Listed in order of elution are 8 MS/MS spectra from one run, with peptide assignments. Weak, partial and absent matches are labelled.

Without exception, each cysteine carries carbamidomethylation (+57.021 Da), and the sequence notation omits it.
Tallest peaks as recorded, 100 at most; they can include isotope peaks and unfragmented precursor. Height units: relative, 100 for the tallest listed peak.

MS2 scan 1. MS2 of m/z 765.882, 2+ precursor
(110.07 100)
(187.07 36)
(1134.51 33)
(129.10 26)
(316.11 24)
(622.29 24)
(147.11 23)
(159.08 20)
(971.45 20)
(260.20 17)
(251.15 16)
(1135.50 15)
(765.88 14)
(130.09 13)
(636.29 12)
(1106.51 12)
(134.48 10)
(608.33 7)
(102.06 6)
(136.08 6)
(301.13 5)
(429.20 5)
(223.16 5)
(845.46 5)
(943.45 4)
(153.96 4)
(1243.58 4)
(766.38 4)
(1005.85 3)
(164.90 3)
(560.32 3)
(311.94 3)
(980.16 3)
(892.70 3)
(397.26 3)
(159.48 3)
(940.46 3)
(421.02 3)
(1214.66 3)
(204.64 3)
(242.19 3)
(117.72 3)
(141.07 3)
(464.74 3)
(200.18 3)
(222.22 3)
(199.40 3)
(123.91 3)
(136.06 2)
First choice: DAELQEREYHLK, 99%
Residues whose order the peaks leave open: D1-A2, Q5-E6, R7-E8
Ions assigned: y1 at 147.11 | y2 at 260.20 | y3 at 397.26 | y4 at 560.32 | y6 at 845.46 | y9²⁺ at 608.33 | b2 at 187.07 | b3 at 316.11 | b4 at 429.20 | b8 at 971.45 | b9 at 1134.51 | b10²⁺ at 636.29 | y1-H2O at 129.10 | y1-NH3 at 130.09 | y2-H2O at 242.19 | a2 at 159.08 | a8 at 943.45 | a9 at 1106.51 | p²⁺ at 765.88 | internal-HL-CO at 223.16 | internal-HL at 251.15 | internal-YH at 301.13 | immonium E at 102.06 | immonium H at 110.07 | immonium Y at 136.08 | p²⁺ M+1 at 766.38 | b9 M+1 at 1135.50

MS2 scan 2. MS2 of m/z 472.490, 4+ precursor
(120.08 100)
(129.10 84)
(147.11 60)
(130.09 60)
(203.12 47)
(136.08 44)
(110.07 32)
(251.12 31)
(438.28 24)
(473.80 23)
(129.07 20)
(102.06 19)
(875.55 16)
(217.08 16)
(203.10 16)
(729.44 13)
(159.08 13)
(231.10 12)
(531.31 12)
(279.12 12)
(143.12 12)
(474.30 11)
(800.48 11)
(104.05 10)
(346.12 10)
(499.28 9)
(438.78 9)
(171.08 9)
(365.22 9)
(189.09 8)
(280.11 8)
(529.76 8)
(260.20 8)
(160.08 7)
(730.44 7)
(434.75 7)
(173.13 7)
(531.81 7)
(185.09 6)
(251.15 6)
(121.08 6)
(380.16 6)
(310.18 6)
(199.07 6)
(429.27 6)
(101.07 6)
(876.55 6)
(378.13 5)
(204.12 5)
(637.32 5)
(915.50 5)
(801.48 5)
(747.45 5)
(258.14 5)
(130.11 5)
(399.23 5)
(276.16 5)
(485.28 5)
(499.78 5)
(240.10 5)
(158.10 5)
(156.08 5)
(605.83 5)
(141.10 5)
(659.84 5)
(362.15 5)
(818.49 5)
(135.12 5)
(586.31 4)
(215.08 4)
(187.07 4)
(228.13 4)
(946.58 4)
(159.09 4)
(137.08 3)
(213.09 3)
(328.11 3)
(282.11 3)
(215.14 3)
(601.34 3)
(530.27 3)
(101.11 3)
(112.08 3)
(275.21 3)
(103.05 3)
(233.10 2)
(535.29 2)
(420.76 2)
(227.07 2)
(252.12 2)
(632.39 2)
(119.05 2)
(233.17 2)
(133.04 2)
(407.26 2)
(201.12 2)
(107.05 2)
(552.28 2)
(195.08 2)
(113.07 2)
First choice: FMTEDTTDAPFRLSKK, 99%
Residues whose order the peaks leave open: F1-M2, E4-T7, P10-S14
Ions assigned: y1 at 147.11 | y2 at 275.21 | y7 at 875.55 | y7²⁺ at 438.28 | y8 at 946.58 | y9²⁺ at 531.31 | b2 at 279.12 | b3 at 380.16 | y1-H2O at 129.10 | y1-NH3 at 130.09 | y7-H2O²⁺ at 429.27 | b3-H2O at 362.15 | a2 at 251.12 | internal-TED-H2O at 328.11 | internal-TED at 346.12 | internal-PFRLS at 601.34 | internal-PFRLSK at 729.44 | immonium K at 101.11 | immonium E at 102.06 | immonium M at 104.05 | immonium F at 120.08 | immonium F M+1 at 121.08 | y1-H2O M+1 at 130.11 | a2 M+1 at 252.12 | y7²⁺ M+1 at 438.78 | y9²⁺ M+1 at 531.81 | internal-PFRLSK M+1 at 730.44 | y7 M+1 at 876.55

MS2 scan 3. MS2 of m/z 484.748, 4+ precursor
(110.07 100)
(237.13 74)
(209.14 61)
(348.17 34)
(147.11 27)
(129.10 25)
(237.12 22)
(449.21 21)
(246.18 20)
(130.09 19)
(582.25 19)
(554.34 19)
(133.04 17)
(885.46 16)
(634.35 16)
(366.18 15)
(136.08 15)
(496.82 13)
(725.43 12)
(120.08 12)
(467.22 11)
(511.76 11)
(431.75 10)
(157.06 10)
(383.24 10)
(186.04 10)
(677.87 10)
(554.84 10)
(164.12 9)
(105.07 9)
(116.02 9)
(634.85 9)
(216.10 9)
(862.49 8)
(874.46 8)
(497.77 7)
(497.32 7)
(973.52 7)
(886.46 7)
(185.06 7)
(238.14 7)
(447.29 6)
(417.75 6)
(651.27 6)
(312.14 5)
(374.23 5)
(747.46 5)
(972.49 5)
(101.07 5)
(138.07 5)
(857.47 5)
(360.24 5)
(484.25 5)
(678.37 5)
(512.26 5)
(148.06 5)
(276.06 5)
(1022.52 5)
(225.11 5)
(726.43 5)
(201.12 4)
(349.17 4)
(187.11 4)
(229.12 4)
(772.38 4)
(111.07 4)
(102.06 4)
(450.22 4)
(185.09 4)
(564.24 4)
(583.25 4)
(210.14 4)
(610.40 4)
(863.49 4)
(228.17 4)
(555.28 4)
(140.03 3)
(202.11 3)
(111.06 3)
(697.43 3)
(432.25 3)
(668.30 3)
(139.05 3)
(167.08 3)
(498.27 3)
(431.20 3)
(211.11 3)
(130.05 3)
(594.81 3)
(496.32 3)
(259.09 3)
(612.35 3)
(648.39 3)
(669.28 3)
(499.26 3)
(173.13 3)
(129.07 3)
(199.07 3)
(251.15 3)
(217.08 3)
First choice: HLSEDSQATLLYSKESK, 90%
Residues whose order the peaks leave open: H1-L2, S3-E4, Q7-S16
Ions assigned: y1 at 147.11 | y11²⁺ at 634.35 | y12²⁺ at 677.87 | b2 at 251.15 | b4 at 467.22 | b5 at 582.25 | b6 at 669.28 | y1-H2O at 129.10 | y1-NH3 at 130.09 | b4-H2O at 449.21 | b4-H2O²⁺ at 225.11 | b5-H2O at 564.24 | b6-H2O at 651.27 | immonium Q at 101.07 | immonium E at 102.06 | immonium H at 110.07 | immonium Y at 136.08 | immonium H M+1 at 111.07 | b4-H2O M+1 at 450.22 | b5 M+1 at 583.25 | y11²⁺ M+1 at 634.85 | y12²⁺ M+1 at 678.37

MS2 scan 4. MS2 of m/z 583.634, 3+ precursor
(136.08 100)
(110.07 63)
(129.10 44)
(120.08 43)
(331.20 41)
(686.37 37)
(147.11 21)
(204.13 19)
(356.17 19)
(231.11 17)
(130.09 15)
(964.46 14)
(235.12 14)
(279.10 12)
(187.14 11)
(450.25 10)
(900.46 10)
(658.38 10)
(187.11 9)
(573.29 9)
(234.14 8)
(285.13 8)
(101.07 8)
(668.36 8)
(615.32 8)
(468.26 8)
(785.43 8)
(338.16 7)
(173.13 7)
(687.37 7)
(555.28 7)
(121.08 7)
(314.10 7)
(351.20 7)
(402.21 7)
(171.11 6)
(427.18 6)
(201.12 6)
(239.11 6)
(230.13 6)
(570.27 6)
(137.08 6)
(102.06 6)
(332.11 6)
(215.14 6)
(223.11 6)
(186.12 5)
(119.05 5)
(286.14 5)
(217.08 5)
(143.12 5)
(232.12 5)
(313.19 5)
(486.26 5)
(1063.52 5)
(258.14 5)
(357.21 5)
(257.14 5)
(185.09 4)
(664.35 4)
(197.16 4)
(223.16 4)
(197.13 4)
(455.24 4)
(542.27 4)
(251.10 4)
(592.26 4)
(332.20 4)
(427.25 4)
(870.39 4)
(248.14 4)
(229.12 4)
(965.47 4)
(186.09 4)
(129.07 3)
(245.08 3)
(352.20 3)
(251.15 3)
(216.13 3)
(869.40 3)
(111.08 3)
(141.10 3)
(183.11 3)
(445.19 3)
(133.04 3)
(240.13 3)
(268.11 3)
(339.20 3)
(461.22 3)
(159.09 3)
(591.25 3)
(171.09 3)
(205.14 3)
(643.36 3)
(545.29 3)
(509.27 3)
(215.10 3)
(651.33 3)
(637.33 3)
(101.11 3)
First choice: KLDESIYDVAFHPSK, 99%
Residues whose order the peaks leave open: K1-D3
Ions assigned: y1 at 147.11 | y2 at 234.14 | y3 at 331.20 | y4 at 468.26 | y5 at 615.32 | y7 at 785.43 | y8 at 900.46 | b3 at 357.21 | b4 at 486.26 | b5 at 573.29 | b6 at 686.37 | b8 at 964.46 | b9 at 1063.52 | y1-H2O at 129.10 | y1-NH3 at 130.09 | y2-H2O at 216.13 | y3-H2O at 313.19 | y4-H2O at 450.25 | b3-H2O at 339.20 | b4-NH3²⁺ at 235.12 | b5-H2O at 555.28 | b6-H2O at 668.36 | a1 at 101.11 | a5 at 545.29 | a6 at 658.38 | internal-VA-CO at 143.12 | internal-VA at 171.11 | internal-SI-CO at 173.13 | internal-SI-H2O at 183.11 | internal-PS at 185.09 | internal-DV-CO at 187.11 | internal-SI at 201.12 | internal-DV at 215.10 | internal-ES at 217.08 | internal-LD at 229.12 | internal-DE at 245.08 | internal-YD-CO at 251.10 | internal-FH-CO at 257.14 | internal-YD at 279.10 | internal-FH at 285.13 | internal-DVA at 286.14 | internal-DES-H2O at 314.10 | internal-DES at 332.11 | internal-AFH at 356.17 | internal-LDES at 445.19 | internal-VAFH at 455.24 | immonium E at 102.06 | immonium H at 110.07 | immonium F at 120.08 | immonium Y at 136.08 | immonium H M+1 at 111.08 | immonium F M+1 at 121.08 | immonium Y M+1 at 137.08 | y3 M+1 at 332.20 | b6 M+1 at 687.37 | b8 M+1 at 965.47

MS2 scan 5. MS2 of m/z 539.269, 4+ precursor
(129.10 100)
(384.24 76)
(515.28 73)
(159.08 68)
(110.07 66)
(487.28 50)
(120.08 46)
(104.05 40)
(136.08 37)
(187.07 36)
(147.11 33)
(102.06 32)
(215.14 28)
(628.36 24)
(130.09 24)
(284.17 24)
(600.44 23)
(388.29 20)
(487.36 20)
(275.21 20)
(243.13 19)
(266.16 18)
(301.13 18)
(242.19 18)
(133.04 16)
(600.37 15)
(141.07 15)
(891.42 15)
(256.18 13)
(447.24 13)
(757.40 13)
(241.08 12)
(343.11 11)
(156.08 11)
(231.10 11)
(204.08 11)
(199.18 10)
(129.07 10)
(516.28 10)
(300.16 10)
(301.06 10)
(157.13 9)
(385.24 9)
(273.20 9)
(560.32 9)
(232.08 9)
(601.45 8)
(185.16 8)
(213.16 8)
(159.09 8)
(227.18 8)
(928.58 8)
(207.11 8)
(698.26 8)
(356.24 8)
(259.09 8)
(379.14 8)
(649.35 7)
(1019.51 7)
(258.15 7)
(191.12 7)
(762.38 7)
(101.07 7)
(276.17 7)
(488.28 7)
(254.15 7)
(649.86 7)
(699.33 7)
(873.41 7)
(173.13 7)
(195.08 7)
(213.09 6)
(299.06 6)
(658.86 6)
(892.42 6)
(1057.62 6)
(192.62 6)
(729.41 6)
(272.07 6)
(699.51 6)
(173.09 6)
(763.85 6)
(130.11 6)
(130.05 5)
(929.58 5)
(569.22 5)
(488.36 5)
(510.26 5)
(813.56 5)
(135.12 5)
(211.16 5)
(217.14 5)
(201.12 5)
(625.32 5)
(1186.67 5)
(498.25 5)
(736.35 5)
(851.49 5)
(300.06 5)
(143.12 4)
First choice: RVQMLECAFKESDIYHK, 99%
Residues whose order the peaks leave open: R1-V2, C7-F9, S12-D13
Ions assigned: y1 at 147.11 | y2 at 284.17 | y3 at 447.24 | y4 at 560.32 | y6 at 762.38 | y7 at 891.42 | y8 at 1019.51 | y8²⁺ at 510.26 | y11²⁺ at 699.33 | y12²⁺ at 763.85 | b2 at 256.18 | b3 at 384.24 | b3²⁺ at 192.62 | b4 at 515.28 | b5 at 628.36 | b6 at 757.40 | y1-H2O at 129.10 | y1-NH3 at 130.09 | y2-H2O at 266.16 | y7-H2O at 873.41 | b2-NH3²⁺ at 120.08 | b4-NH3 at 498.25 | a3 at 356.24 | a4 at 487.28 | a5 at 600.37 | a6 at 729.41 | internal-CAF at 379.14 | immonium Q at 101.07 | immonium E at 102.06 | immonium M at 104.05 | immonium H at 110.07 | immonium C(cam) at 133.04 | immonium Y at 136.08 | y1-H2O M+1 at 130.11 | b3 M+1 at 385.24 | a4 M+1 at 488.28 | b4 M+1 at 516.28 | y7 M+1 at 892.42

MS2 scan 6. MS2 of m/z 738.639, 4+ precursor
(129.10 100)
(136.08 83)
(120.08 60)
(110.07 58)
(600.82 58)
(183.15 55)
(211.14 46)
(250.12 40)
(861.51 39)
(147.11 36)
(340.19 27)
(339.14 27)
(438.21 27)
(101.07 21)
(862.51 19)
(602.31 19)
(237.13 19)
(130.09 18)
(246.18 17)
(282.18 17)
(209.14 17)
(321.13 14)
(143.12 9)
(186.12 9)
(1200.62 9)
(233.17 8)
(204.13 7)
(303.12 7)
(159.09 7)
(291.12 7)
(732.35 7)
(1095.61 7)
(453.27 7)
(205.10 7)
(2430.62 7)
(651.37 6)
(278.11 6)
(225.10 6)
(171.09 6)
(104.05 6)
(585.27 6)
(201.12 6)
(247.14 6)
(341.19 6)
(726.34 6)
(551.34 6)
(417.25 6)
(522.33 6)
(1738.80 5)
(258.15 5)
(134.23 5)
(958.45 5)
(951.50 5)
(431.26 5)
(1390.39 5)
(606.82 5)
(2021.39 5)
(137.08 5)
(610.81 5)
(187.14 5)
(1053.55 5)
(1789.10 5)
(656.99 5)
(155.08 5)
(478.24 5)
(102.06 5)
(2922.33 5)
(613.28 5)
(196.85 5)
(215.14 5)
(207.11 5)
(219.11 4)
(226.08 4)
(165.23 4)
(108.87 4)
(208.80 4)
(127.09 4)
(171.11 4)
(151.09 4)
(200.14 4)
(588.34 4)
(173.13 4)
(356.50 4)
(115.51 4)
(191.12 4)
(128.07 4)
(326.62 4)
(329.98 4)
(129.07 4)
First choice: NSHVFFATAKDENGKPLAYPLEIYVK, 90%
Residues whose order the peaks leave open: N1-H3, A7-L17, A18-Y19, P20-L21, I23-Y24
Ions assigned: y1 at 147.11 | y2 at 246.18 | y4 at 522.33 | y5 at 651.37 | y7 at 861.51 | y7²⁺ at 431.26 | y9 at 1095.61 | b3 at 339.14 | b4 at 438.21 | b5 at 585.27 | b6 at 732.35 | y1-H2O at 129.10 | y1-NH3 at 130.09 | b3-H2O at 321.13 | b9-NH3 at 958.45 | internal-PLA at 282.18 | internal-PLE at 340.19 | internal-PLEI at 453.27 | immonium E at 102.06 | immonium H at 110.07 | immonium F at 120.08 | immonium Y at 136.08 | immonium Y M+1 at 137.08 | internal-PLE M+1 at 341.19 | y7 M+1 at 862.51

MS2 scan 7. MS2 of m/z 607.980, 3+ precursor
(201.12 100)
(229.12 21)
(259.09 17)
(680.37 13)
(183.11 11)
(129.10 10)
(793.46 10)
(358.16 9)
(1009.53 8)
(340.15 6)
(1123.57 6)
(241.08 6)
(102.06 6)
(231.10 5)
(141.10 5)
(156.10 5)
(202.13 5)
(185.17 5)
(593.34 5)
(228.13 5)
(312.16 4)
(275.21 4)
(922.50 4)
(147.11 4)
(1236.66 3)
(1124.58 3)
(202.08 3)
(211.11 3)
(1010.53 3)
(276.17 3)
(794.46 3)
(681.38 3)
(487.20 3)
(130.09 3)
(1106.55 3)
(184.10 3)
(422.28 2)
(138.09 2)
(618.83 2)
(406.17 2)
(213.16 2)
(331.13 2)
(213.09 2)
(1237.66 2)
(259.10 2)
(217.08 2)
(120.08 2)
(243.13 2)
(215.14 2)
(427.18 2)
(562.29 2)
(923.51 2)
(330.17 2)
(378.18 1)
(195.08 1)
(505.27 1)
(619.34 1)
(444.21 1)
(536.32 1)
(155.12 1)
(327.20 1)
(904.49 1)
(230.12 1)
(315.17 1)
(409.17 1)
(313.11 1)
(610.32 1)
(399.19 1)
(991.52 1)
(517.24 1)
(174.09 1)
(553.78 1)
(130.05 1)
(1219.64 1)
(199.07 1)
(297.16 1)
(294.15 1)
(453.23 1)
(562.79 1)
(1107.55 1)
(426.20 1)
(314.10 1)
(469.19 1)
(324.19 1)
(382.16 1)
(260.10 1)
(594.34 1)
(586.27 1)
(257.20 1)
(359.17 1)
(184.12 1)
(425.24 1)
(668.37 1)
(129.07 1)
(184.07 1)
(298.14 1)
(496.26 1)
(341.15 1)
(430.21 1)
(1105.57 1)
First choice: DLEEVLNSELSGNFKK, 99%
Residues whose order the peaks leave open: D1-L2
Ions assigned: y1 at 147.11 | y2 at 275.21 | y3 at 422.28 | y4 at 536.32 | y5 at 593.34 | y6 at 680.37 | y7 at 793.46 | y8 at 922.50 | y9 at 1009.53 | y9²⁺ at 505.27 | y10 at 1123.57 | y10²⁺ at 562.29 | y11 at 1236.66 | y11²⁺ at 618.83 | y12²⁺ at 668.37 | b2 at 229.12 | b3 at 358.16 | b4 at 487.20 | b5 at 586.27 | y1-H2O at 129.10 | y1-NH3 at 130.09 | y2-H2O at 257.20 | y8-H2O at 904.49 | y9-H2O at 991.52 | y9-H2O²⁺ at 496.26 | y10-H2O at 1105.57 | y10-NH3 at 1106.55 | y10-NH3²⁺ at 553.78 | y11-NH3 at 1219.64 | y11-NH3²⁺ at 610.32 | b2-H2O at 211.11 | b3-H2O at 340.15 | b4-H2O at 469.19 | a2 at 201.12 | a3 at 330.17 | internal-NS-CO at 174.09 | internal-NS-H2O at 184.07 | internal-VL-CO at 185.17 | internal-SE-H2O at 199.07 | internal-NS at 202.08 | internal-VL at 213.16 | internal-LE-CO at 215.14 | internal-SE at 217.08 | internal-LN at 228.13 | internal-EE-CO at 231.10 | internal-EE-H2O at 241.08 | internal-LE at 243.13 | internal-EE at 259.09 | internal-SGN at 259.10 | internal-FK at 276.17 | internal-LNS-H2O at 297.16 | internal-NSE-H2O at 313.11 | internal-LNS at 315.17 | internal-VLN at 327.20 | internal-NSE at 331.13 | internal-SGNF at 406.17 | internal-LNSE at 444.21 | immonium E at 102.06 | immonium F at 120.08 | a2 M+1 at 202.13 | b2 M+1 at 230.12 | internal-EE M+1 at 260.10 | b3-H2O M+1 at 341.15 | b3 M+1 at 359.17 | y10²⁺ M+1 at 562.79 | y5 M+1 at 594.34 | y11²⁺ M+1 at 619.34 | y6 M+1 at 681.38 | y7 M+1 at 794.46 | y8 M+1 at 923.51 | y9 M+1 at 1010.53 | y10-NH3 M+1 at 1107.55 | y10 M+1 at 1124.58 | y11 M+1 at 1237.66

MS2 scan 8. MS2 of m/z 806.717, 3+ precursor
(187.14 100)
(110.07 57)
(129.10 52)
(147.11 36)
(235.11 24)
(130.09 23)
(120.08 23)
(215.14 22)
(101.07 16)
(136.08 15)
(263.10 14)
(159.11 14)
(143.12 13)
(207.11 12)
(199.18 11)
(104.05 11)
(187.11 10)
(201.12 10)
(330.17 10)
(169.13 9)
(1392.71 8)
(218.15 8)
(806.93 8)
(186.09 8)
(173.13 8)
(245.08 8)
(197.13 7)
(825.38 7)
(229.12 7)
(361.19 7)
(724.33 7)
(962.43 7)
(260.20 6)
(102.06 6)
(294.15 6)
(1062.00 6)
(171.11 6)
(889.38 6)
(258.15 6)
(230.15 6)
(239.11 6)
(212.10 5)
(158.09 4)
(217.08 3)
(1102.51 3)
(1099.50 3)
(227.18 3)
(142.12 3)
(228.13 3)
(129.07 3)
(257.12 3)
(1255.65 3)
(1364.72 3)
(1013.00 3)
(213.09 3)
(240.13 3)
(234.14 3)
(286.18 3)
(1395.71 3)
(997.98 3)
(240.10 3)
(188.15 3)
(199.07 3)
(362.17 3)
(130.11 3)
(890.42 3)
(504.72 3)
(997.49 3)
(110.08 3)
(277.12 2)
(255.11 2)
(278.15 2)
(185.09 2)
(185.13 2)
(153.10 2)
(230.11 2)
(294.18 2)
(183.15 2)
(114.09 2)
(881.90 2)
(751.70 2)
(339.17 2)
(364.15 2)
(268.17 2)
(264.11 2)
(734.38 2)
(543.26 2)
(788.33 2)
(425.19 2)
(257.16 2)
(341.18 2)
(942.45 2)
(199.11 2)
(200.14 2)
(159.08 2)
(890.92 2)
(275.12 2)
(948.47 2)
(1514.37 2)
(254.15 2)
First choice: TLDEEALDRIVHHTSFEMM[+15.9949]K, 50% or TLDEEALDRIVHHTSFEM[+15.9949]MK, 40%
The fragments leave the site open.
Ions assigned, assuming the first: y1 at 147.11 | y2 at 294.15 | y3 at 425.19 | y6 at 788.33 | y7 at 889.38 | y18²⁺ at 1102.51 | b2 at 215.14 | b3 at 330.17 | b11 at 1255.65 | b12 at 1392.71 | b17²⁺ at 997.49 | y1-H2O at 129.10 | y1-NH3 at 130.09 | y2-CH4SO at 230.15 | y2-NH3 at 277.12 | y3-CH4SO at 361.19 | y6-CH4SO at 724.33 | y7-CH4SO at 825.38 | y8-H2O²⁺ at 504.72 | y9-CH4SO at 1099.50 | b2-H2O at 197.13 | a2 at 187.14 | a12 at 1364.72 | internal-AL at 185.13 | internal-LD-CO at 201.12 | internal-SF-CO at 207.11 | internal-DE-CO at 217.08 | internal-LD at 229.12 | internal-SF at 235.11 | internal-HT at 239.11 | internal-DE at 245.08 | internal-HH at 275.12 | internal-SFE at 364.15 | immonium E at 102.06 | immonium M at 104.05 | immonium H at 110.07 | immonium F at 120.08 | y1-H2O M+1 at 130.11 | a2 M+1 at 188.15 | b17²⁺ M+1 at 997.98

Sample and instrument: The sample was prepared from Mus musculus. Proteins were cut into peptides with trypsin. MS2 fragmentation method: HCD.